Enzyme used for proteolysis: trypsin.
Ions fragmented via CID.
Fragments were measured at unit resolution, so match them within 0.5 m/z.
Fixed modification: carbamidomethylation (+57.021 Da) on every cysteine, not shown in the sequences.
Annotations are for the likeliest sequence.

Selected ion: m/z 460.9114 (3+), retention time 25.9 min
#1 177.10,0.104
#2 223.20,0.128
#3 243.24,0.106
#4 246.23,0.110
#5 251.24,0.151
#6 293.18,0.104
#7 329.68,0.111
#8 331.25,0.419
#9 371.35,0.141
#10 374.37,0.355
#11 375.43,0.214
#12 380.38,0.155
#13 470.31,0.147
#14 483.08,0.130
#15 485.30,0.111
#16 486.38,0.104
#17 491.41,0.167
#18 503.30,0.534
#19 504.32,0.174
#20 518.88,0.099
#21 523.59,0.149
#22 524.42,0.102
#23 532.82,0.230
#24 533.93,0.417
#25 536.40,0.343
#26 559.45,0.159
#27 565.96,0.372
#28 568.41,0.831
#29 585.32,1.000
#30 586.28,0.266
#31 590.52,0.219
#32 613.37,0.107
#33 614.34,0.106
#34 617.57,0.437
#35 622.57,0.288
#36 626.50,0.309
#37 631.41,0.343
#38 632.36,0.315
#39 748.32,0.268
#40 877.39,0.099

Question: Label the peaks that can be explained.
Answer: {"y2 +VK": 246.23, "y7": 631.41, "y11++": 565.96, "y12++ +I": 622.57, "b2 +HI": 251.24, "b10++": 532.82, "b11++ +A": 568.41, "b12++ +V": 617.57, "b11-H2O++": 559.45, "a2": 223.20}

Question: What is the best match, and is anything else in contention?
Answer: HIM[Oxidation]QSHGGTVAVK (fairly confident, 90%)

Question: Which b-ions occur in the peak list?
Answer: b2, b10, b11 and b12.

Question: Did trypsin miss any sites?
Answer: No missed sites.